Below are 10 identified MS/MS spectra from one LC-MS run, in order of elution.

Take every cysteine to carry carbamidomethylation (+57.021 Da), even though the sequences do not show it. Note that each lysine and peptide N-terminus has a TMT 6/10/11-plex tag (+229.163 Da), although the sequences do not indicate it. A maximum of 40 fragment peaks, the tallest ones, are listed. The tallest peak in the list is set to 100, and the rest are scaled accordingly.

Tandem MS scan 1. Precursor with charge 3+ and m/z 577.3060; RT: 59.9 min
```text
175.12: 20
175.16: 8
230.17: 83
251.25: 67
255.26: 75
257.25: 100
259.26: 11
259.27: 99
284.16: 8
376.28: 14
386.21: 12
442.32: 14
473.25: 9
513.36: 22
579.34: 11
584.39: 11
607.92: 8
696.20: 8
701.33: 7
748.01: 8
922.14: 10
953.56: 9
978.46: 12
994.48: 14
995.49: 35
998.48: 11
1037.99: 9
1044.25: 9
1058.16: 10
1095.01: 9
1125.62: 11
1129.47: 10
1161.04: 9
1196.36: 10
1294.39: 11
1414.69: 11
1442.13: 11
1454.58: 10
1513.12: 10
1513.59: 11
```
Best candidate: VLAATDADDRSPNR - good, 90%
Fragment annotation: y1 175.12, intact tag 230.17, y3 386.21, b2 442.32, y4 473.25, b3 513.36, b4 584.39

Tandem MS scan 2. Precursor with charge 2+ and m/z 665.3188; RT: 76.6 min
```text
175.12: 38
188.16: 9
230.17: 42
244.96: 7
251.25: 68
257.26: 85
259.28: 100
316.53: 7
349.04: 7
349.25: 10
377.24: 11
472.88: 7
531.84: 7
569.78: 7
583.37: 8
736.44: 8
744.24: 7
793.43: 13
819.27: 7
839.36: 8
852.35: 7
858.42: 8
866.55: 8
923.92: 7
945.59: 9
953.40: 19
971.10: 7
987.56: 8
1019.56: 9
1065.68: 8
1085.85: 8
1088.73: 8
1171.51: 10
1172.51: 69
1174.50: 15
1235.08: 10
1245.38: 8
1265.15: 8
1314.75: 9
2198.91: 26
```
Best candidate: FTVSESCDR - good, 90%
Fragment annotation: y1 175.12, intact tag 230.17, a1 349.25, b1 377.24, b5 793.43, y7 852.35, y8 953.40

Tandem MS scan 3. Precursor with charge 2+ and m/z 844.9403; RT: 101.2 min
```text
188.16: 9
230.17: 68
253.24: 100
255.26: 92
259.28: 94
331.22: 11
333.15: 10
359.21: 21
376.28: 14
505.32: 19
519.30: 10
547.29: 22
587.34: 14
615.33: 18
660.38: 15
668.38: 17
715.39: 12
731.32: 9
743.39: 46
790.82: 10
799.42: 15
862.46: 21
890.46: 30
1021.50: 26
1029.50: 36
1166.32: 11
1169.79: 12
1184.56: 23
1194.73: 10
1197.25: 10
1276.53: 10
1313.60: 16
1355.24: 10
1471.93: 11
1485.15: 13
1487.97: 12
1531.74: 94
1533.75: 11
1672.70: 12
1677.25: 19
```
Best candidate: EQQQFMYEK - firm, 99%
Fragment annotation: intact tag 230.17, a1 331.22, b1 359.21, y1 376.28, y2 505.32, a3 587.34, b3 615.33, y3 668.38, a4 715.39, b4 743.39, y4 799.42, a5 862.46, b5 890.46, b6 1021.50, b7 1184.56, b8 1313.60

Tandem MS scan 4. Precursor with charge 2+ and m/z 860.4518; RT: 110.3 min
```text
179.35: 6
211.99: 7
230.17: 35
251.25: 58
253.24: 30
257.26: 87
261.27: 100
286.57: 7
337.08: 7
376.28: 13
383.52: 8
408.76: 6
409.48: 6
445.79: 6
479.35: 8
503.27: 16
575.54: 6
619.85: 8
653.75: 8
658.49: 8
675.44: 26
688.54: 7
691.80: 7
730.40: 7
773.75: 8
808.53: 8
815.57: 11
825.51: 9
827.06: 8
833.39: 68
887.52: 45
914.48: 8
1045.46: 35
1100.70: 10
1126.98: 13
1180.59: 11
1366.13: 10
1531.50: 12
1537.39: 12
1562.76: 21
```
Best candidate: SGEQSDPDLWK - good, 90%
Fragment annotation: intact tag 230.17, y1 376.28, b3 503.27, y3 675.44, b6 833.39, y5 887.52, b8 1045.46

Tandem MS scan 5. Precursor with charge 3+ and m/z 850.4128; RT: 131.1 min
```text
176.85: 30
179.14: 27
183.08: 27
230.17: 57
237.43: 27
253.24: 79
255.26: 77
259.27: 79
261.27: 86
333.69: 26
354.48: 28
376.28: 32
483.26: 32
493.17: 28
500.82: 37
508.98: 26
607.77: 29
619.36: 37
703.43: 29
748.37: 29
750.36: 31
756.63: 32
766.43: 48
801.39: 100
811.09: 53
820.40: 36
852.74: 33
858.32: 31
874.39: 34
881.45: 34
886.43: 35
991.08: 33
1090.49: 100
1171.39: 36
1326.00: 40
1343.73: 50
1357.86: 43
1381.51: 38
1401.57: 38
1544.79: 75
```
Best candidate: QGQEEMTGISSQYDFENK - good, 90%
Fragment annotation: intact tag 230.17, y1 376.28, y3 619.36, y11-17^2 750.36, y4 766.43, b5 801.39, y5 881.45, b8 1090.49

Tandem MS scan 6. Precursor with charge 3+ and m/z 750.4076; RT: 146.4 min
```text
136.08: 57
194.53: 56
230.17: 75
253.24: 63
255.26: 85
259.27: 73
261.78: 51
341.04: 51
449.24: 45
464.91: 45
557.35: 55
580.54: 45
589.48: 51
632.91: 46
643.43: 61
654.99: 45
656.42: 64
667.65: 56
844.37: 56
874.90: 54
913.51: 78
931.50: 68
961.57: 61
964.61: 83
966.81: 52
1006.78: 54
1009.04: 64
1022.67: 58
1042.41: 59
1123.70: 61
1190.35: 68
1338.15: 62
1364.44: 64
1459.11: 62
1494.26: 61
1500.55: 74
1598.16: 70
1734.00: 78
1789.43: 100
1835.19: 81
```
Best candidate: DVLVAGEYEISDAPGQK - good, 90%
Fragment annotation: immonium Y 136.08, intact tag 230.17, b3 557.35, b4 656.42, b7 913.51, y7 931.50

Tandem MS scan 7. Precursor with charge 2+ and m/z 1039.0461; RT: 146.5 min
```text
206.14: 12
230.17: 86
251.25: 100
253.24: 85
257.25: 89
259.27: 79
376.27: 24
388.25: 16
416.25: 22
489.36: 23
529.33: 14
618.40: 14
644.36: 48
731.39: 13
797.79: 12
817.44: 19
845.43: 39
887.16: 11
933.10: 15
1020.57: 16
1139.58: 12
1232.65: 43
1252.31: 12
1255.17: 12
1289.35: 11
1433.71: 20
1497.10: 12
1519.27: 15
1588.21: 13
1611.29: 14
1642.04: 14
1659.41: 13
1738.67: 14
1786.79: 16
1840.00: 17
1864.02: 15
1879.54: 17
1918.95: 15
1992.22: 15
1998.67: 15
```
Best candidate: WLDSNPDATTEELK - firm, 99%
Fragment annotation: intact tag 230.17, y1 376.27, a1 388.25, b1 416.25, y2 489.36, b2 529.33, y3 618.40, b3 644.36, b4 731.39, a5 817.44, b5 845.43, y7 1020.57, y9 1232.65, y11 1433.71

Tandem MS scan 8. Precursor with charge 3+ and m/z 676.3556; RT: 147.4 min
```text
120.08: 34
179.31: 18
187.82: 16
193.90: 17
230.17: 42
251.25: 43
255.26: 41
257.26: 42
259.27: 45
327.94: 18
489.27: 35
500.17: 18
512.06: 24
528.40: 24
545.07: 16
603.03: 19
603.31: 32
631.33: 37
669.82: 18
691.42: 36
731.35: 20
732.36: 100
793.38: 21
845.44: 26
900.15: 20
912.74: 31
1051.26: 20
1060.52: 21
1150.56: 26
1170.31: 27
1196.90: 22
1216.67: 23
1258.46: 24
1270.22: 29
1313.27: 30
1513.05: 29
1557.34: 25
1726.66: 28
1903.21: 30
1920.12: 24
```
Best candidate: GMANELNEFTVDTK - good, 90%
Fragment annotation: immonium F 120.08, intact tag 230.17, b3 489.27, b4 603.31, y4 691.42, b5 732.36, b6 845.44

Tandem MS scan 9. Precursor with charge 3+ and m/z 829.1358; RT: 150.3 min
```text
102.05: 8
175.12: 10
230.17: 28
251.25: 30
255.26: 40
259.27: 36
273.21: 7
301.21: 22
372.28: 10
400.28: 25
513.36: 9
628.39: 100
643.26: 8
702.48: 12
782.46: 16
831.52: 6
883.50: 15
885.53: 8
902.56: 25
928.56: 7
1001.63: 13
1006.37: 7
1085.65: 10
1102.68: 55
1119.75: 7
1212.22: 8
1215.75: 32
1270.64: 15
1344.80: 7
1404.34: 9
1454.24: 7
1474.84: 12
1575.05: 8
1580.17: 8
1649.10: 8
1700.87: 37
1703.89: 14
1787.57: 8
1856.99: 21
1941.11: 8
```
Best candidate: AVLDPGTEEEITVAEAVKR - firm, 99%
Fragment annotation: immonium E 102.05, y1 175.12, intact tag 230.17, a1 273.21, b1 301.21, a2 372.28, b2 400.28, b3 513.36, b4 628.39, internal-PGTEEE 643.26, y4 702.48, b6 782.46, y5 831.52, b7 883.50, y6-17 885.53, y6 902.56, y7 1001.63, y8-17 1085.65, y8 1102.68, y9 1215.75, b10 1270.64, y10 1344.80

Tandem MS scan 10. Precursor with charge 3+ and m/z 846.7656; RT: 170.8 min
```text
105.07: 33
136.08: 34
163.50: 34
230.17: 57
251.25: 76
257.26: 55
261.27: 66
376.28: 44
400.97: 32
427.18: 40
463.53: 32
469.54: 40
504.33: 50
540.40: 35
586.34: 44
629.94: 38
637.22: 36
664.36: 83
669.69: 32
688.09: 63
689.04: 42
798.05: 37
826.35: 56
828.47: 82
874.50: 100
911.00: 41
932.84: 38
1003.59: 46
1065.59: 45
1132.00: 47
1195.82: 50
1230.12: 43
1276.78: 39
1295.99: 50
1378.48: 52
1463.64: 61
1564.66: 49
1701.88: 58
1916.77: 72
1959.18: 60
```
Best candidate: IQDLEYGSDGELDPLCQK - good, 90%
Fragment annotation: immonium Y 136.08, intact tag 230.17, y1 376.28, y2 504.33, b3 586.34, y3 664.36, b5 828.47, y5 874.50

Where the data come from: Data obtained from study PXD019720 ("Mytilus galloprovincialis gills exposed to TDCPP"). Material from Mytilus galloprovincialis was analysed. Sample conditions: run type: fraction series; material: gills; mixed conditions: control, solvent control (acetone) and TDCPP 10 µg/L at 7 and 28 days; extract: high pH reversed-phase peptide fraction; fraction: fraction 3. Protease: trypsin. What were the spectra measured on? LTQ Orbitrap Elite.